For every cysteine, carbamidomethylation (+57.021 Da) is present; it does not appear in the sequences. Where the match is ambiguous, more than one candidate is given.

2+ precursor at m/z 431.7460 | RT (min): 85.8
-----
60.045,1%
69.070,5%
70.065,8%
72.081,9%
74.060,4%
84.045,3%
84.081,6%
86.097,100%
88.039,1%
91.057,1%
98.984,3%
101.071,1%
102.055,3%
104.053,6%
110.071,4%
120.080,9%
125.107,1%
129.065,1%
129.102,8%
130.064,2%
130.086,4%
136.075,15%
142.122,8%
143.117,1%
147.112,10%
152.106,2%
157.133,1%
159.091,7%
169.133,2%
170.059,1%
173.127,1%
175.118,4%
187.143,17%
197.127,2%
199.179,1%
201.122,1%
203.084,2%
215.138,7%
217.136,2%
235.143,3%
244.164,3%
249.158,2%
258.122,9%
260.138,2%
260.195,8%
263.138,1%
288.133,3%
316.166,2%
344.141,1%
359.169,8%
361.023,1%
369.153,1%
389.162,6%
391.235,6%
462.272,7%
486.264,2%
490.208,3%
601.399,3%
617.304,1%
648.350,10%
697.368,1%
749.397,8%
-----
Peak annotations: 147.112: y(1), 260.195: y(2), 391.235: y(3), 462.272: y(4), 648.350: y(5), 749.397: y(6), 215.138: b(2), 129.102: y(1)-H2O, 130.086: y(1)-NH3, 316.166: y(5)-NH3++, 197.127: b(2)-H2O, 187.143: a(2), 203.084: internal AM, 258.122: internal WA, 260.138: internal TW-CO, 288.133: internal TW, 359.169: internal TWA, 389.162: internal WAM, 490.208: internal TWAM, 74.060: immonium T, 84.081: immonium K-NH3, 86.097: immonium L/I, 104.053: immonium M, 159.091: immonium W
Candidate peptides:
1. ITWAMIK (prob. 99%)
PTMs: none
Formula: C41H67N9O9S
Calculated mass: 861.4782 Da
Precursor error: -0.9 ppm
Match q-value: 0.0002
From protein: H(+)-transporting two-sector ATPase (ATP6V1A, A0A671TRX5)
Residues: 567-573
Organism: Sparus aurata
Precursor neutral mass: 861.477 Da

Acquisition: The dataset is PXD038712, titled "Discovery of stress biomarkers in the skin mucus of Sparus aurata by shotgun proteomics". This sample is of Sparus aurata origin. Recorded for this sample: material: skin mucus; treatment: hypoxia. The protease here was trypsin. Instrument = Q Exactive.